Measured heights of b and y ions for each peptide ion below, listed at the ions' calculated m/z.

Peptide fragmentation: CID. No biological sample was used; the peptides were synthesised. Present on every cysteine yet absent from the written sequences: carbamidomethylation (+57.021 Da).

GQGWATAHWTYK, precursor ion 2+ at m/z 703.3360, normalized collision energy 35
243.109 | 3 b(3)
310.176 | 8 y(2)
405.188 | 1 b(8)(2+)
411.224 | 22 y(3)
429.188 | 8 b(4)
453.727 | 4 y(7)(2+)
489.246 | 6 y(8)(2+)
498.228 | 1 b(9)(2+)
500.225 | 7 b(5)
582.285 | 18 y(9)(2+)
597.303 | 44 y(4)
601.273 | 5 b(6)
610.796 | 100 y(10)(2+)
630.283 | 4 b(11)(2+)
672.310 | 10 b(7)
674.825 | 9 y(11)(2+)
734.362 | 37 y(5)
805.399 | 42 y(6)
809.369 | 29 b(8)
906.447 | 68 y(7)
977.484 | 95 y(8)
995.448 | 22 b(9)
1096.496 | 18 b(10)
1163.563 | 10 y(9)
1220.585 | 35 y(10)
1259.559 | 19 b(11)
1348.643 | 1 y(11)

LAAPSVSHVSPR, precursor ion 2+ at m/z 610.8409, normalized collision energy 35
175.119 | 1 y(1)
185.128 | 2 b(2)
256.166 | 3 b(3)
272.172 | 3 y(2)
341.685 | 1 y(6)(2+)
353.218 | 1 b(4)
359.204 | 11 y(3)
382.208 | 1 b(8)(2+)
391.219 | 1 y(7)(2+)
434.735 | 2 y(8)(2+)
440.250 | 1 b(5)
458.272 | 5 y(4)
483.262 | 100 y(9)(2+)
518.780 | 52 y(10)(2+)
523.785 | 1 b(11)(2+)
539.319 | 3 b(6)
554.299 | 9 y(11)(2+)
595.331 | 5 y(5)
626.351 | 1 b(7)
682.363 | 16 y(6)
763.410 | 3 b(8)
781.432 | 4 y(7)
862.478 | 8 b(9)
868.464 | 4 y(8)
949.510 | 3 b(10)
965.516 | 20 y(9)
1036.553 | 3 y(10)
1046.563 | 1 b(11)
1107.591 | 1 y(11)

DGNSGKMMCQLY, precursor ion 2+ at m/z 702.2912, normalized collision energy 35
280.127 | 6 b(6)(2+)
287.099 | 1 b(3)
295.165 | 6 y(2)
345.647 | 1 b(7)(2+)
374.131 | 3 b(4)
411.168 | 2 b(8)(2+)
423.224 | 4 y(3)
431.152 | 3 b(5)
487.219 | 4 y(7)(2+)
491.183 | 4 b(9)(2+)
555.212 | 43 b(10)(2+)
559.246 | 11 y(9)(2+)
559.247 | 11 b(6)
583.254 | 15 y(4)
611.754 | 100 b(11)(2+)
616.267 | 6 y(10)(2+)
644.778 | 44 y(11)(2+)
690.288 | 30 b(7)
714.295 | 2 y(5)
821.328 | 15 b(8)
845.335 | 10 y(6)
973.430 | 3 y(7)
981.359 | 8 b(9)
1030.452 | 3 y(8)
1109.417 | 13 b(10)
1117.484 | 2 y(9)
1222.501 | 4 b(11)
1231.527 | 1 y(10)

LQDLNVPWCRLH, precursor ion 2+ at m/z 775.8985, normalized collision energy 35
242.150 | 1 b(2)
269.161 | 1 y(2)
357.177 | 5 b(3)
425.262 | 5 y(3)
434.716 | 1 y(6)(2+)
470.261 | 2 b(4)
484.250 | 1 y(7)(2+)
541.272 | 1 y(8)(2+)
584.304 | 3 b(5)
585.293 | 6 y(4)
597.814 | 13 y(9)(2+)
641.822 | 4 b(10)(2+)
655.327 | 12 y(10)(2+)
683.372 | 19 b(6)
698.364 | 3 b(11)(2+)
719.356 | 3 y(11)(2+)
771.372 | 1 y(5)
868.425 | 100 y(6)
966.504 | 1 b(8)
967.493 | 10 y(7)
1081.536 | 9 y(8)
1126.535 | 3 b(9)
1194.620 | 3 y(9)
1282.636 | 3 b(10)
1309.647 | 5 y(10)
1395.720 | 10 b(11)